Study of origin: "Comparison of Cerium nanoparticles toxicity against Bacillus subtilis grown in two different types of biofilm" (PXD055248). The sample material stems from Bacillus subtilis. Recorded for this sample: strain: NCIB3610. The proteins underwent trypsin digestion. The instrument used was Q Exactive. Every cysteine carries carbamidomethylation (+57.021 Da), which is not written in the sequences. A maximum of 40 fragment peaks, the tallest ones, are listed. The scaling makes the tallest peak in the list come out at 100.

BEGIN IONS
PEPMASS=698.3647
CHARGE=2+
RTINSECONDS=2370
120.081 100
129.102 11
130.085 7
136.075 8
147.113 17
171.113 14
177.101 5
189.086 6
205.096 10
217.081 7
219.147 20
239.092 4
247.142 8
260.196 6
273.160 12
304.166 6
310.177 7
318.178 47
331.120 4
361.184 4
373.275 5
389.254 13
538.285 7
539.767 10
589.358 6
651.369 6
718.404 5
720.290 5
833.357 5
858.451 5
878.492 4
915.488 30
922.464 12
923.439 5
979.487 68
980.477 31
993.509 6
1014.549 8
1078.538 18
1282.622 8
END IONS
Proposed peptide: IGFVGGM[Oxidation]ESELIK
Match confidence: 99%
Theoretical neutral mass: 1394.7116 Da; Explained intensity: 74%; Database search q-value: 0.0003; Species: Bacillus subtilis; Precursor neutral mass: 1394.715 Da; Order not shown by the fragments: G6-M7, S9-E10
Assignments: 120.081: imm. F | 129.102: y1-H2O | 130.085: y1-NH3 | 147.113: y1 | 171.113: b2 | 177.101: int GF-CO | 189.086: int ES-CO | 205.096: int GF | 217.081: int ES | 219.147: int FV-CO | 247.142: int FV | 260.196: y2 | 304.166: int GFV | 318.178: b3 | 361.184: int GFVG | 373.275: y3 | 539.767: y10++ | 589.358: y5 | 718.404: y6 | 858.451: y8-CH4SO | 922.464: y8 | 979.487: y9 | 1014.549: y10-CH4SO | 1078.538: y10 | 1282.622: y12